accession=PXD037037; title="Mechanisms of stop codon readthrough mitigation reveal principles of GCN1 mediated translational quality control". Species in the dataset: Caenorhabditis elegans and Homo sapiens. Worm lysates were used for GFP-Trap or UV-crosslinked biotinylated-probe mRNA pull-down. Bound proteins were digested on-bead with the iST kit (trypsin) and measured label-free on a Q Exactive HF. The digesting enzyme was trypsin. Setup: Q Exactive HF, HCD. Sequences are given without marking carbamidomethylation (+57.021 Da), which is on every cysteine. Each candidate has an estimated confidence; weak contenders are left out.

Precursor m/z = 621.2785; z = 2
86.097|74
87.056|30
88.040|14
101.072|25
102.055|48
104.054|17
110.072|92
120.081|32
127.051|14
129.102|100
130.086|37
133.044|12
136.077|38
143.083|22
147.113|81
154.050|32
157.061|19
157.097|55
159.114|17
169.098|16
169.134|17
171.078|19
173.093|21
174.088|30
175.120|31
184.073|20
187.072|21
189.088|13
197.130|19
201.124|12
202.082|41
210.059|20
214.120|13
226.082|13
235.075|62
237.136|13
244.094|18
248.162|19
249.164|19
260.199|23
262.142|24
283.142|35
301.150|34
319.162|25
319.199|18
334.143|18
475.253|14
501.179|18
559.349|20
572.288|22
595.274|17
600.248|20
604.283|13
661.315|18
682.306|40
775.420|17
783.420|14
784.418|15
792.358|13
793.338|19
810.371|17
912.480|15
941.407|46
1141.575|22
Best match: NSVMQSGFEDK (prob. 99%)
Mods: none
Precursor mass error: +2.5 ppm
Explained intensity: 43%
Bonds covered: 7 of 10
Taxon: Caenorhabditis elegans
Precursor neutral mass: 1240.542 Da
Marked peaks: 87.056 a1, 88.040 imm. D, 101.072 imm. Q, 102.055 imm. E, 104.054 imm. M, 120.081 imm. F, 129.102 y1-H2O, 130.086 y1-NH3, 147.113 y1, 174.088 a2, 184.073 b2-H2O, 202.082 b2, 262.142 y2, 283.142 b3-H2O, 301.150 b3, 334.143 internal GFE, 595.274 y5, 682.306 y6, 792.358 y7-H2O, 793.338 y7-NH3, 810.371 y7, 941.407 y8